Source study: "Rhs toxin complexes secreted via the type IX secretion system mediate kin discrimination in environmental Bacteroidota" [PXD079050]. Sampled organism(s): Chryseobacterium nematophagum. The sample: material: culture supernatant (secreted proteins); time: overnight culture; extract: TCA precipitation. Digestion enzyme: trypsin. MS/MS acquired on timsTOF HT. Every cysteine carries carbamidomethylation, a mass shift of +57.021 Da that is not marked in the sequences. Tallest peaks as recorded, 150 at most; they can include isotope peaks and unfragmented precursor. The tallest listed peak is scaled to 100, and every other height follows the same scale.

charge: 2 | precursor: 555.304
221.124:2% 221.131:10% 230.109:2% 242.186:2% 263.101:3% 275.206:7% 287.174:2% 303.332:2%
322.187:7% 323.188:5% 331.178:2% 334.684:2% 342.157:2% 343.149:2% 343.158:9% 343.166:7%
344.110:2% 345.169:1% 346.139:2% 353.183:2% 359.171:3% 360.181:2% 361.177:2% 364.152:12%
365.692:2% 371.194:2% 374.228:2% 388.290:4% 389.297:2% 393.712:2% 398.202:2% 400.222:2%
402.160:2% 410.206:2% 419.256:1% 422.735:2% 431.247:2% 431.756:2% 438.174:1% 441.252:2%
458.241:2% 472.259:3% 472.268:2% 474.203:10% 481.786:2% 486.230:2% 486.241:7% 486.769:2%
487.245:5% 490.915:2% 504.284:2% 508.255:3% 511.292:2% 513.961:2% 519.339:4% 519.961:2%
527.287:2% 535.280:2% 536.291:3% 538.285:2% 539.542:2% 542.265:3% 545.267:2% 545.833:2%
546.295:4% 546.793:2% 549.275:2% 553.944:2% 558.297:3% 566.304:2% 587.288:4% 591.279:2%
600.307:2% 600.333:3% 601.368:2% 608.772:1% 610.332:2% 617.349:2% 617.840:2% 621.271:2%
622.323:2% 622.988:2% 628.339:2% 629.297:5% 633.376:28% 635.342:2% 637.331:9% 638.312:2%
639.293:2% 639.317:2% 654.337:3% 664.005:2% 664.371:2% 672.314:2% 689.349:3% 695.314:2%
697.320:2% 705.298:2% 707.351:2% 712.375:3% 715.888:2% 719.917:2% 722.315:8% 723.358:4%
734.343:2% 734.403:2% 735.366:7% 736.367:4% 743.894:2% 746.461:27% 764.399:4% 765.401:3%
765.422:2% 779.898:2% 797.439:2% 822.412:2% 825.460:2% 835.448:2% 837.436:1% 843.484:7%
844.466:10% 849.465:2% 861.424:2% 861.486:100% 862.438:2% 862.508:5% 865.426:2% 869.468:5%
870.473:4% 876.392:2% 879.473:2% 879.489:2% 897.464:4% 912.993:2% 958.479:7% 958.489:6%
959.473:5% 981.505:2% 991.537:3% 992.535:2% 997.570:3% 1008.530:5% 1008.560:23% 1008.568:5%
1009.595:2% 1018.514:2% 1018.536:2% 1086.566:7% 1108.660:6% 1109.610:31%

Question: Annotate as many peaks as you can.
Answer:
- a2, 221.131
- internal IK, 242.186
- internal FD, 263.101
- y2, 275.206
- b3-H2O, 346.139
- b3, 364.152
- y3, 388.290
- y3 13C, 389.297
- y7-NH3++, 422.735
- y7++, 431.247
- internal INMI, 472.259
- internal DINM, 474.203
- y4, 519.339
- precursor-H2O++, 546.295
- precursor-H2O++ 13C, 546.793
- b5, 591.279
- y5, 633.376
- b6-NH3, 705.298
- b6, 722.315
- y6, 746.461
- y7-H2O, 843.484
- y7-NH3, 844.466
- y7, 861.486
- y8-NH3, 991.537
- y8-NH3 13C, 992.535
- y8, 1008.560
- precursor, 1109.610

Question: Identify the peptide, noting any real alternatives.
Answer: TFDINMIKK
Confidence: 99%